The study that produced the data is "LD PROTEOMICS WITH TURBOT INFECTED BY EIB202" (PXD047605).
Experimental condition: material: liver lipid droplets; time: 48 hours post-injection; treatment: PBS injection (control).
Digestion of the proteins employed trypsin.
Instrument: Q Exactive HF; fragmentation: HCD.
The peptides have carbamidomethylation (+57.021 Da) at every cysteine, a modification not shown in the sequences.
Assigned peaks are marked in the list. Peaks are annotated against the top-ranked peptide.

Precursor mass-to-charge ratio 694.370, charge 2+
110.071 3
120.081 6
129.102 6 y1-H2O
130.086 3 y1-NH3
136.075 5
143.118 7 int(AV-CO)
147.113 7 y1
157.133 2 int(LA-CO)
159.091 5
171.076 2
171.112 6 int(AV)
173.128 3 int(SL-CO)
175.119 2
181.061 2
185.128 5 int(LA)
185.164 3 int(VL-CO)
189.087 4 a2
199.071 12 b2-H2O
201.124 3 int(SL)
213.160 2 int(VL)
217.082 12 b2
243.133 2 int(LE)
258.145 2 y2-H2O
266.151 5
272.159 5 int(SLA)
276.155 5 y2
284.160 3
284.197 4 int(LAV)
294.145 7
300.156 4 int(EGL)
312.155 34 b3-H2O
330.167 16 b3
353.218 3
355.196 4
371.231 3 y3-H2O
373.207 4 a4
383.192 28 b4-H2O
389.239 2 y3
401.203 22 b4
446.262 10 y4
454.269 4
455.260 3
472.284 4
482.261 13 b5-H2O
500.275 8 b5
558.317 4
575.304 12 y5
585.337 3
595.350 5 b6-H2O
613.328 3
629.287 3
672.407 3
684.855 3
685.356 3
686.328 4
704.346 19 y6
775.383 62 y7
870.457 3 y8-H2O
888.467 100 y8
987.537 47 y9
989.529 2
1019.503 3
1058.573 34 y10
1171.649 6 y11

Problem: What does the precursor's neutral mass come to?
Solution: Neutral mass: 1386.725 Da; formula: (m/z − 1.00728) × 2.

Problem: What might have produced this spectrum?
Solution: ESLAVLAEEGLEK (99%)

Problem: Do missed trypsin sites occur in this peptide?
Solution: Zero.

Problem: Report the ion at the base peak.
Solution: m/z: 888.467 | Ion: y8 | Description: the last 8 residues (LAEEGLEK), charge 1+

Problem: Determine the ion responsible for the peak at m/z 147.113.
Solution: m/z 147.113 is labelled y1, which refers to the last residue (K), charge 1+.